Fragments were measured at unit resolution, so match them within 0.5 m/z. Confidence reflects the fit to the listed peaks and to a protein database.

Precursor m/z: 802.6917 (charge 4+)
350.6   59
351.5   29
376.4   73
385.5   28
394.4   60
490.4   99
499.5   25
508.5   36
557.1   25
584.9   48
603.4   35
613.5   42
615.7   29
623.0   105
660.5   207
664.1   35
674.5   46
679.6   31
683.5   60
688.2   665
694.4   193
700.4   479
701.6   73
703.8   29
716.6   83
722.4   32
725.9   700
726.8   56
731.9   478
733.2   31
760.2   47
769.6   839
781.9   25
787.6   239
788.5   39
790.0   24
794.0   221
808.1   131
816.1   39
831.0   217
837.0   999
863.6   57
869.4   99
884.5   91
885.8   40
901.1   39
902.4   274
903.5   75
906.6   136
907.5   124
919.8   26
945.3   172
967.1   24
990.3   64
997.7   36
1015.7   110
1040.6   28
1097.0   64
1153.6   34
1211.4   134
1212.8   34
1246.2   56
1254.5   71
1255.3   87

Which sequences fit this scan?
[TMT6plex]-DISEARPDITHQC[Carbamidomethyl]LLTLLDSPINK[TMT6plex]
Reliability: 0.99

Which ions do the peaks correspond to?
b20^3 at 837.0; y4 at 700.4; b17^3 at 731.9; y5 at 787.6; b15^3 at 660.5; b16^3 at 694.4; b19^2 at 1211.4; b19^3 at 808.1; y7 at 1015.7; b14^3 at 623.0; y2 at 490.4; b21^3 at 869.4; b6-NH3 or y6-H2O at 884.5; y1 at 376.4; y4+i at 701.6; b15^2 at 990.3; y5^2 at 394.4; b4 at 674.5; y5+i at 788.5; y7-H2O at 997.7; y7^2 at 508.5; y3 at 603.4; b16^2 at 1040.6

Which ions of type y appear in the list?
y1, y2, y3, y4, y5 and y7.

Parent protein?
Ribosomal RNA small subunit methyltransferase NEP1 (EMG1, Q06287), residues 83 to 106.